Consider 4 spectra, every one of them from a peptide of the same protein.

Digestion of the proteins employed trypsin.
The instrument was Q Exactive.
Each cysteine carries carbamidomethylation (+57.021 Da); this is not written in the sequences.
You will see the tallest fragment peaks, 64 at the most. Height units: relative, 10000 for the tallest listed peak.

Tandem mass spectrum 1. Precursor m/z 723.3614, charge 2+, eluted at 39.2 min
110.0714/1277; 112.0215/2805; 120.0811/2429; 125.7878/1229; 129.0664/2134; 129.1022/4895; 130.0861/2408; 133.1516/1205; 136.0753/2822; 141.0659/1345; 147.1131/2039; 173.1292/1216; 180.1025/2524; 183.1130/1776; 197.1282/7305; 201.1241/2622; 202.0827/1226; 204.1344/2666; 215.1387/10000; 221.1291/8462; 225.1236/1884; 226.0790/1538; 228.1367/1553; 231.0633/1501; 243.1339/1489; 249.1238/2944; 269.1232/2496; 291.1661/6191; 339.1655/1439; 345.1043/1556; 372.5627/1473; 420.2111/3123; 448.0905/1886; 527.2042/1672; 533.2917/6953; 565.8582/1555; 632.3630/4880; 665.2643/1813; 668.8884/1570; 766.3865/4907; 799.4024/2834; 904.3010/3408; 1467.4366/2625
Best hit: EINDDNIVLESGK (firm, 99%)
Fragment annotation: y(1)-H2O+ = 129.1022; y(1)-NH3+ = 130.0861; y(1)+ = 147.1131; y(2)+ = 204.1344; a(2)+ = 215.1387; b(2)-H2O+ = 225.1236; b(2)+ = 243.1339; y(3)+ = 291.1661; b(3)-H2O+ = 339.1655; NDD internal = 345.1043; y(4)+ = 420.2111; y(5)+ = 533.2917; y(6)+ = 632.3630

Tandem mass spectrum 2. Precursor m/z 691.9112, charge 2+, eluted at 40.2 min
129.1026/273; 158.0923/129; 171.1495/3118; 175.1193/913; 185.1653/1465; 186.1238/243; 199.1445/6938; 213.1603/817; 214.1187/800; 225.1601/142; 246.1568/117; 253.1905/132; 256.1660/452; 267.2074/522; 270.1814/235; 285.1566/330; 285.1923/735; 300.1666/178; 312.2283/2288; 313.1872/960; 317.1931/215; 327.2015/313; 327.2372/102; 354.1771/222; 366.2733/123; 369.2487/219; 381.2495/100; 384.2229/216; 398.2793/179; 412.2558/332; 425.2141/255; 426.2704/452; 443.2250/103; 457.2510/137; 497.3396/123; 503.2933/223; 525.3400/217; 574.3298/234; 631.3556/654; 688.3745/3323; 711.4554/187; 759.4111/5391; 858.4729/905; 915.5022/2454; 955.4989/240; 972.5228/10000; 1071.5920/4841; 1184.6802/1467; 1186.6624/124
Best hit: VVIVGGVAGGASVAAR (firm, 99%)
Fragment annotation: y(1)-NH3+ = 158.0923; a(2)+ = 171.1495; y(1)+ = 175.1193; VI-CO internal = 185.1653; b(2)+ = 199.1445; VI internal = 213.1603; VGG internal = 214.1187; y(2)+ = 246.1568; IVG internal = 270.1814; GGVA internal = 285.1566; y(3)-NH3+ = 300.1666; b(3)+ = 312.2283; VGGV internal = 313.1872; y(3)+ = 317.1931; IVGG internal = 327.2015; VIVG internal = 369.2487; y(5)+ = 503.2933; b(6)+ = 525.3400; y(6)+ = 574.3298; y(7)+ = 631.3556; y(8)+ = 688.3745; y(9)+ = 759.4111; y(10)+ = 858.4729; y(11)+ = 915.5022; y(12)-NH3+ = 955.4989; y(12)+ = 972.5228; y(13)+ = 1071.5920; y(14)+ = 1184.6802

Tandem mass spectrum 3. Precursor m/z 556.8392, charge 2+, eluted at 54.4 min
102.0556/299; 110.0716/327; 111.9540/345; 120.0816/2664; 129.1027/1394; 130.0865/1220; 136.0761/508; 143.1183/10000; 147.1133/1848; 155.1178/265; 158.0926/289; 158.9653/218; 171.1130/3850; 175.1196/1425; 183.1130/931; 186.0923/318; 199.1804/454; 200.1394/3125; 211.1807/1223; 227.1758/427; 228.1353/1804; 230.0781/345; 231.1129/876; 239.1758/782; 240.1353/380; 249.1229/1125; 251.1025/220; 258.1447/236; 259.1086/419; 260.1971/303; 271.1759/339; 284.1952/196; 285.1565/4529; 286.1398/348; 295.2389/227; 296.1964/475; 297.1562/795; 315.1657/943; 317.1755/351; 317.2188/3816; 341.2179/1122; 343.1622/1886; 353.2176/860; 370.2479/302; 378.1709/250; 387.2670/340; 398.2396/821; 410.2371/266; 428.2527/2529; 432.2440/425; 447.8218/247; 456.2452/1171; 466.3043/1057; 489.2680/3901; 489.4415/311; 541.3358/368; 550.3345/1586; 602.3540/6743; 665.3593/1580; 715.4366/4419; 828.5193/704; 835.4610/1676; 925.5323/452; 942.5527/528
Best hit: GLNLILGDGIK (firm, 99%)
Fragment annotation: y(1)-H2O+ = 129.1027; y(1)-NH3+ = 130.0865; a(2)+ = 143.1183; y(1)+ = 147.1133; b(2)+ = 171.1130; LI-CO internal = 199.1804; LN-CO internal = 200.1394; LI internal = 227.1758; LN internal = 228.1353; GDG internal = 230.0781; y(2)+ = 260.1971; ILG internal = 284.1952; b(3)+ = 285.1565; LGD internal = 286.1398; y(3)+ = 317.2188; LNL internal = 341.2179; LGDG internal = 343.1622; a(4)+ = 370.2479; b(4)+ = 398.2396; y(4)+ = 432.2440; y(5)+ = 489.2680; y(6)+ = 602.3540; y(7)+ = 715.4366; y(8)+ = 828.5193; b(9)-H2O+ = 835.4610; y(9)-NH3+ = 925.5323

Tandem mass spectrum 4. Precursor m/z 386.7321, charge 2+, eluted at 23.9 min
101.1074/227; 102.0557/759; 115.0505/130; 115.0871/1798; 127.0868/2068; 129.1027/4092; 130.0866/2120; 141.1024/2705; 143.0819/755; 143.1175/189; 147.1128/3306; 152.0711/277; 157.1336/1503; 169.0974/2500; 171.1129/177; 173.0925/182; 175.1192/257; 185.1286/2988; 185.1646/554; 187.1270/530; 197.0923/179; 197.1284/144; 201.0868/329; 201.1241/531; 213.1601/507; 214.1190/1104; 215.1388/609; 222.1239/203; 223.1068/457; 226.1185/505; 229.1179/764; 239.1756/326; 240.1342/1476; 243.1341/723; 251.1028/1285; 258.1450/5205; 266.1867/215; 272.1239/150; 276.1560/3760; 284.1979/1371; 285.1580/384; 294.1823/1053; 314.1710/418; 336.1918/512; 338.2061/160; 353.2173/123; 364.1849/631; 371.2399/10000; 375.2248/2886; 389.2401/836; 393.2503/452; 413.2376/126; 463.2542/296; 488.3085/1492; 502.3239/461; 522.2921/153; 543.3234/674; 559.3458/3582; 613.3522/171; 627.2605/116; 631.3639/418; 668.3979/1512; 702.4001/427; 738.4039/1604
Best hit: NVALVEK (firm, 99%)
Fragment annotation: Imm-K = 101.1074; Imm-E = 102.0557; y(1)-H2O+ = 129.1027; y(1)-NH3+ = 130.0866; y(1)+ = 147.1128; b(2)-NH3+ = 197.0923; b(2)+ = 214.1190; y(2)-H2O+ = 258.1450; y(2)+ = 276.1560; VAL internal = 284.1979; b(3)+ = 285.1580; y(3)+ = 375.2248; ALVE internal = 413.2376; y(4)+ = 488.3085; y(5)+ = 559.3458

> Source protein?
Coenzyme A disulfide reductase (TPE_2679, S6A585, Treponema pedis).

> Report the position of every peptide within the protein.
VVIVGGVAGGASVAAR (5-20), NVALVEK (178-184), GLNLILGDGIK (208-218), EINDDNIVLESGK (219-231).

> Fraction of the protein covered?
Of the 565 residues in the protein, the peptides cover 47, or 8%.